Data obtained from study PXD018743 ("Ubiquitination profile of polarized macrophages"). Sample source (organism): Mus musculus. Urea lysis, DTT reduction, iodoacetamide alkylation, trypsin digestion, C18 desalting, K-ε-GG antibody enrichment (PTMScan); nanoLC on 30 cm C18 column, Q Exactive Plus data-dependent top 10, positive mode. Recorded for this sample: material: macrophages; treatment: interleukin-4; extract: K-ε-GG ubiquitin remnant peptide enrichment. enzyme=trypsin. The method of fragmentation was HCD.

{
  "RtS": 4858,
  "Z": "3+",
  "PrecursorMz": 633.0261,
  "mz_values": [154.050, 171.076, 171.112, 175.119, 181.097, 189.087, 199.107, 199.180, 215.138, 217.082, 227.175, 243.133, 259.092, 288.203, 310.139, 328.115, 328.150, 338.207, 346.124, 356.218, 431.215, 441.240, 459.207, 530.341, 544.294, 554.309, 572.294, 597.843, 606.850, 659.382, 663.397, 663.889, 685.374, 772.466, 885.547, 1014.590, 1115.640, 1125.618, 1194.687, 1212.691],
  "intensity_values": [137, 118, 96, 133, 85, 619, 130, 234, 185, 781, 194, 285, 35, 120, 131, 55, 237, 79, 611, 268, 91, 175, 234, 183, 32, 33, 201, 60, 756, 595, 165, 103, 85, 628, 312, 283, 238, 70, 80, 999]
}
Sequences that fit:
  SEEILIPTEIIEK(+114.04)LR	99%
Chemical formula: C84H145N21O28 | Share of listed intensity explained: 94% | Backbone bonds with an ion: 13 of 14 | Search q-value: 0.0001 | Protein: C3H1-type domain-containing protein (Zc3h7a, Q3UBH9) | Residues whose order the peaks leave open: S1-E2
Ions assigned: 171.112 -> internal-PT-CO; 175.119 -> y1; 181.097 -> internal-PT-H2O; 189.087 -> a2; 199.107 -> internal-PT; 199.180 -> internal-IL-CO; 215.138 -> internal-EI-CO; 217.082 -> b2; 227.175 -> internal-IL; 243.133 -> internal-EI; 259.092 -> internal-EE; 288.203 -> y2; 310.139 -> internal-PTE-H2O; 328.115 -> b3-H2O; 328.150 -> internal-PTE; 338.207 -> internal-EIL-H2O; 346.124 -> b3; 356.218 -> internal-EIL; 431.215 -> a4; 459.207 -> b4; 530.341 -> y3; 544.294 -> a5; 572.294 -> b5; 597.843 -> y9-H2O++; 606.850 -> y9++; 659.382 -> y4; 663.397 -> y10++; 685.374 -> b6; 772.466 -> y5; 885.547 -> y6; 1014.590 -> y7; 1115.640 -> y8; 1194.687 -> y9-H2O; 1212.691 -> y9